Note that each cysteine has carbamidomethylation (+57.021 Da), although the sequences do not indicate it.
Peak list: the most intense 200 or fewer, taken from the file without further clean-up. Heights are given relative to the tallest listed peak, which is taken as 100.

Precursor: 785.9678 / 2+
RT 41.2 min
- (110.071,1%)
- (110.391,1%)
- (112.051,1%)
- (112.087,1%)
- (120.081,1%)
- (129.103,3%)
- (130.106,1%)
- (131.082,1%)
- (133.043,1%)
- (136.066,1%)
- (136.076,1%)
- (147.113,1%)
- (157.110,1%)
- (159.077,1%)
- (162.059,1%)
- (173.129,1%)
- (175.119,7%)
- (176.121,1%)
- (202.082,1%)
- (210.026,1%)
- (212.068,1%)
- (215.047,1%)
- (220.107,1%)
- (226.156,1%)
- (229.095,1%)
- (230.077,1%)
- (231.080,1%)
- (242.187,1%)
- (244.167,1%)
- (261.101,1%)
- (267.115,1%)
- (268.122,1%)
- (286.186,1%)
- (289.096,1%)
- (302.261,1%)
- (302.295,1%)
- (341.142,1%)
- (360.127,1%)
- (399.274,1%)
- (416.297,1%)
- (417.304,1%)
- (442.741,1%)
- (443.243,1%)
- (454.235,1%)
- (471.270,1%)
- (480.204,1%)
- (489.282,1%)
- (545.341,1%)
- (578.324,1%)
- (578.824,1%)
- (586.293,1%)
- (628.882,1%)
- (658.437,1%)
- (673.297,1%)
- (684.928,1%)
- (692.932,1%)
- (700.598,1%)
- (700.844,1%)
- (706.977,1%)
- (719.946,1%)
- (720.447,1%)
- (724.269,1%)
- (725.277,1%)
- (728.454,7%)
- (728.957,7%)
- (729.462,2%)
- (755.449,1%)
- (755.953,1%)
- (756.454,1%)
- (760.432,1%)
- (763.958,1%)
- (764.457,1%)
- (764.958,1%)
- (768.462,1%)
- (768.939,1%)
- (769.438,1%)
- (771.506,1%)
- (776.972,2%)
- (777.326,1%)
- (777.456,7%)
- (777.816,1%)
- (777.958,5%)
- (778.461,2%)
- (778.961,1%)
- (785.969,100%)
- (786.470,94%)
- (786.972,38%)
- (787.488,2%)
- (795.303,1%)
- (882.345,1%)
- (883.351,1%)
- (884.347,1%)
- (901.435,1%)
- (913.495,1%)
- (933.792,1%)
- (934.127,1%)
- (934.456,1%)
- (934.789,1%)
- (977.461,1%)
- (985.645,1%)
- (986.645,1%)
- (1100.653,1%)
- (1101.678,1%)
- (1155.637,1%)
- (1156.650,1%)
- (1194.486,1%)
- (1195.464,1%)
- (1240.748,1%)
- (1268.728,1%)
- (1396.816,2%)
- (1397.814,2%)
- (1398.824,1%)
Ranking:
1. DAKRDTLLLELKR - 99%
Monoisotopic mass: 1569.9202 Da | Share of listed intensity explained: 90% | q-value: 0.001
What each peak is: 175.12: y1 +R, 416.30: y3 +LK, 545.34: y4 +E, 658.44: y5 +L, 771.51: y6 +L, 985.65: y8 +TL, 1100.65: y9 +D, 628.88: y10++ +R, 692.93: y11++ +K, 728.45: y12++ +A, 471.27: b4, 586.29: b5 +D, 913.50: b8 +TLL, 1155.64: b10 +LE, 578.32: b10++, 1268.73: b11 +L, 1396.82: b12 +K, 157.11: y1-H2O, 286.19: y2-NH3, 399.27: y3-NH3, 719.95: y12-NH3++, 454.24: b4-NH3, 159.08: a2, 776.97: p-H2O++, 777.46: p-NH3++, 785.97: p++, 242.19: internal-LK, 112.09: Imm-R-NH3, 176.12: y1 13C, 417.30: y3 13C, 578.82: b10++ 13C, 720.45: y12-NH3++ 13C, 728.96: y12++ 13C, 729.46: y12++ 13C2, 777.96: p-NH3++ 13C, 778.46: p-NH3++ 13C2, 778.96: p-NH3++ 13C3, 786.47: p++ 13C, 786.97: p++ 13C2, 986.65: y8 13C, 1156.65: b10 13C, 1397.81: b12 13C, 1398.82: b12 13C2

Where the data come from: Digested with trypsin. The instrument in this experiment was Q Exactive HF-X; ions were fragmented by HCD.